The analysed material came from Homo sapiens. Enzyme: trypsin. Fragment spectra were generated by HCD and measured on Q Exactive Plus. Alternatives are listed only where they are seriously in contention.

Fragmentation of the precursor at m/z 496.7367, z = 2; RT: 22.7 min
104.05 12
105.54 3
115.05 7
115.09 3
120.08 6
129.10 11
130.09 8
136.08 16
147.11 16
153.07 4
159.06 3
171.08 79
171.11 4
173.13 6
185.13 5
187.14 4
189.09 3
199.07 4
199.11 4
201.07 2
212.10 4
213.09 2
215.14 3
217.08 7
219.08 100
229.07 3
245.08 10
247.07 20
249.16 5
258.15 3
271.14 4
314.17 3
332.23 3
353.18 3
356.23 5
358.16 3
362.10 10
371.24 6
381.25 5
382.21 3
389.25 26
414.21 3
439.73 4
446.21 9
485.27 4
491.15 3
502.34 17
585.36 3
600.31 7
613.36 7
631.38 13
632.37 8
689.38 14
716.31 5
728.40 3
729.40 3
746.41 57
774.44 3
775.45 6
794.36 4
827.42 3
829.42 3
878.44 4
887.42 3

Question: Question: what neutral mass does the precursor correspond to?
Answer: Take the m/z, subtract 1.00728, multiply what remains by 2, and you get 991.459 Da.

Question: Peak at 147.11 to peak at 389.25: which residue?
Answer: The interval measures 242.14 and matches lysine (K) with a diglycine remnant of ubiquitin, residue mass 242.14.

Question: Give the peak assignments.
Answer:
147.11,y1 +K
389.25,y2 +K[GG]
502.34,y3 +L
631.38,y4 +E
746.41,y5 +D
247.07,b2 +DM
362.10,b3 +D
491.15,b4 +E
129.10,y1-H2O
130.09,y1-NH3
371.24,y2-H2O
613.36,y4-H2O
728.40,y5-H2O
229.07,b2-H2O
219.08,a2
217.08,internal-DE-CO
245.08,internal-DE
356.23,internal-LK[GG]
358.16,internal-DEL
485.27,internal-ELK[GG]
104.05,imm M

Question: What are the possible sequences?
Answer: DMDELK[GG]K [very likely]

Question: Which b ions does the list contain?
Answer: b2, b3 and b4.

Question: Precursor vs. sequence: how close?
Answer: With a calculated m/z of 496.7395, the error comes to -5.6 ppm.

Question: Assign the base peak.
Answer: The ion observed at m/z 219.08 is a2. It represents the first 2 residues (DM), charge 1+, minus CO.

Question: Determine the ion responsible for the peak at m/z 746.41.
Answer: The signal at m/z 746.41 corresponds to y5, namely the last 5 residues (DELKK), charge 1+.